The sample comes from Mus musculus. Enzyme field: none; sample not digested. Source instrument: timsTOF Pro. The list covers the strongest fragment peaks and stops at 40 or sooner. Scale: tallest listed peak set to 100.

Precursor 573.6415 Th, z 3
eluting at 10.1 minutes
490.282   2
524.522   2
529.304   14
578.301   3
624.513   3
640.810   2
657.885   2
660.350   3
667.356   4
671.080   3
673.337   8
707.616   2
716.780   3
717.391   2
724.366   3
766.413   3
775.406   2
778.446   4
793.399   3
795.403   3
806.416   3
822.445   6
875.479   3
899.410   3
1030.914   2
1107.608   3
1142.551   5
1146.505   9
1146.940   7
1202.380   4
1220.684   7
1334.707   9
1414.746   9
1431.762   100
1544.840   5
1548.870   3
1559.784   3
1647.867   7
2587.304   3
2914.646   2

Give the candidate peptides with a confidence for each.
ACLPNLERVGHPKER (confidence 99%)

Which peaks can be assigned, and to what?
529.304 [y4], 822.445 [y7 +VGH], 1107.608 [y9 +ER], 1220.684 [y10 +L], 1334.707 [y11 +N], 1431.762 [y12 +P], 1544.840 [y13 +L], 1647.867 [y14 +C], 1414.746 [y12-NH3]

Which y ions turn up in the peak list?
y4, y7, y9, y10, y11, y12, y13 and y14.